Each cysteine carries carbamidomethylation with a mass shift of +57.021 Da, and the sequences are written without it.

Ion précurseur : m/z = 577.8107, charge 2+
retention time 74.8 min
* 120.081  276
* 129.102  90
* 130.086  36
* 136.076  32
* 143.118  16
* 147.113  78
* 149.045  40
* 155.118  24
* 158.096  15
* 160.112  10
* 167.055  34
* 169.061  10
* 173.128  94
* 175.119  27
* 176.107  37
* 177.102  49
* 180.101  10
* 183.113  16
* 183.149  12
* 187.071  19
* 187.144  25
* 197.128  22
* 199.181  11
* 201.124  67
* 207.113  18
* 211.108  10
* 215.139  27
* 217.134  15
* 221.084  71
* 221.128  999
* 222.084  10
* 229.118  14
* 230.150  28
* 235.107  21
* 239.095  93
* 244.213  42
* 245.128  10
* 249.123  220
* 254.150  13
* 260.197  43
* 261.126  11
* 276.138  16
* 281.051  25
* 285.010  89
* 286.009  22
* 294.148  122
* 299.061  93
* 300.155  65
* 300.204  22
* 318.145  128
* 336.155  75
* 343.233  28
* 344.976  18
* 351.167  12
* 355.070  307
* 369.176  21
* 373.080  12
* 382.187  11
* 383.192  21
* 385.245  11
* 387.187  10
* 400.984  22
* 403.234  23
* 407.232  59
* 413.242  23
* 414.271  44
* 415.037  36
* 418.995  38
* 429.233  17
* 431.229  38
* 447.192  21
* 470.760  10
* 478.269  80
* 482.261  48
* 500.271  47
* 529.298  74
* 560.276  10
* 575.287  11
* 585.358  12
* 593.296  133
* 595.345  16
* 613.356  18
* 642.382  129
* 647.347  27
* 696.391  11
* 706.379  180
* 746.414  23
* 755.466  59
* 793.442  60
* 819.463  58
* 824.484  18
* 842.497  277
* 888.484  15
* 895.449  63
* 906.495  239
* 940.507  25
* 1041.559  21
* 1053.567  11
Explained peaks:
  147.113 y1
  294.148 y2
  407.232 y3
  478.269 y4
  593.296 y5
  706.379 y6
  819.463 y7
  906.495 y8
  1053.567 y9
  249.123 b2
  336.155 b3
  129.102 y1-H2O
  130.086 y1-NH3
  230.150 y2-CH4SO
  276.138 y2-H2O
  343.233 y3-CH4SO
  414.271 y4-CH4SO
  529.298 y5-CH4SO
  575.287 y5-H2O
  642.382 y6-CH4SO
  755.466 y7-CH4SO
  842.497 y8-CH4SO
  888.484 y8-H2O
  318.145 b3-H2O
  431.229 b4-H2O
  221.128 a2
  173.128 int SI-CO
  183.113 int SI-H2O
  201.124 int SI
  207.113 int FS-CO
  229.118 int ID
  235.107 int FS
  261.126 int LM[Oxidation]
  413.242 int IIDA
  429.233 int SIID
  447.192 int DALM[Oxidation]
  120.081 immonium F
Match: TFSIIDALM[Oxidation]K
Assignment confidence: confident, 99%
Mods: oxidation on M9; Calculated monoisotopic mass: 1153.6053 Da; Mass error: +1.3 ppm; Intensity explained: 66%; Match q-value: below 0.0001; Species: Entamoeba histolytica
Apparently also in the isolation window: EGISAIPFHPFNFVVTENKR, 4+, precursor 576.31. Ions: y1 175.119, b2 187.071, b3 300.155, b4 387.187, y5 647.347, y6 746.414

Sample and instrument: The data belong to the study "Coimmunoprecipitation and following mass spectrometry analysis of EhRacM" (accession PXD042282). The sample originates from Entamoeba histolytica HM-1:IMSS. Experimental condition: strain: HM-1:IMSS; material: trophozoites; genotype: HA-EhRacM overexpression; treatment: DSP crosslinking; medium: BIS medium; extract: anti-HA co-immunoprecipitation eluate. The peptides result from digestion with trypsin. MS/MS acquired on Orbitrap Fusion Lumos.